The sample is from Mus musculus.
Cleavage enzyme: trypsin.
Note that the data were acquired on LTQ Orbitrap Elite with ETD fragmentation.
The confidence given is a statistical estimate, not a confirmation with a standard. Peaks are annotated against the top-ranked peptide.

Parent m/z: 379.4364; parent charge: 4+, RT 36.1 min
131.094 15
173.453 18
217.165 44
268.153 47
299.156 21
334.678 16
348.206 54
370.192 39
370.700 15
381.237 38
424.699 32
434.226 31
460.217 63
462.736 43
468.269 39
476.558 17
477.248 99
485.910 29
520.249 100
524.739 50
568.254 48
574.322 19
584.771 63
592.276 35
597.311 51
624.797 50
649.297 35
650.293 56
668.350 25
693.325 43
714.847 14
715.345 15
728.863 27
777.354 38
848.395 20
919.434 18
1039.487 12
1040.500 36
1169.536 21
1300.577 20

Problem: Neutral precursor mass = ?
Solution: M = (m/z − 1.00728) × 4 = 1513.716 Da.

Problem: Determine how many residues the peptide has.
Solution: Number of residues: 14.

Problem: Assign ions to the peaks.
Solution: 131.09: z1, 268.15: z2, 381.24: z3, 468.27: z4, 597.31: z5, 299.16: z5^2, 668.35: z6, 334.68: z6^2, 370.19: z7^2, 434.23: z8^2, 462.74: z9^2, 1039.49: z10, 520.25: z10^2, 584.77: z11^2, 650.29: z12^2, 476.56: z13^3, 217.17: c2, 348.21: c3, 477.25: c4, 592.28: c5, 649.30: c6, 777.35: c7, 848.40: c8, 424.70: c8^2, 919.43: c9, 460.22: c9^2, 524.74: c10^2, 568.25: c11^2, 624.80: c12^2, 693.33: c13^2, 1040.50: z10+H, 1169.54: z11+H, 1300.58: z12+H

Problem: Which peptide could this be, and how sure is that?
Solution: AKMEDGQAAESLHK
Est. probability: 99%

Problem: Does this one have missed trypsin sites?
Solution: 1, on the C-terminal side of K2.

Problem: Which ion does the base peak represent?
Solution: The peak at m/z 520.249 comes from z10^2, that is, the last 10 residues (DGQAAESLHK), charge 2+.